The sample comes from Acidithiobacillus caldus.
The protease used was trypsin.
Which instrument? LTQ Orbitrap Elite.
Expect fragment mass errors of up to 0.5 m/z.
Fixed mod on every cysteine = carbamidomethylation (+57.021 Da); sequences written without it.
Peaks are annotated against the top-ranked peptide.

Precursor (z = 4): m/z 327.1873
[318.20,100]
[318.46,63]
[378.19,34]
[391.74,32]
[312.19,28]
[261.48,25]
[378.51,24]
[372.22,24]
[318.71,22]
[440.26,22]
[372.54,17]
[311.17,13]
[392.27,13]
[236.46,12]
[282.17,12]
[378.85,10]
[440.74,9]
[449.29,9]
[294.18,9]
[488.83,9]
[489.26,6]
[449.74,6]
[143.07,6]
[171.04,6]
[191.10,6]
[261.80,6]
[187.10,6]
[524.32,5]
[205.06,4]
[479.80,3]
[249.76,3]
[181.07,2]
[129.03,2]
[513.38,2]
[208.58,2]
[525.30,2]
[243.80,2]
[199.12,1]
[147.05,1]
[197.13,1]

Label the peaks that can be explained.
  391.74 y6^2
  449.29 y7^2
  312.19 b3
  524.32 b5
  129.03 y1-H2O
  181.07 b2-H2O
  171.04 a2
  294.18 b3-H2O or y7-H2O^3
  525.30 b5 13C

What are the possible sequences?
PTLPDTQHIRK
Assignment confidence: high

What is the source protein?
Uncharacterized protein (BAE27_13110, A0A1E7YJW1), residues 2 to 12.

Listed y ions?
y6 and y7.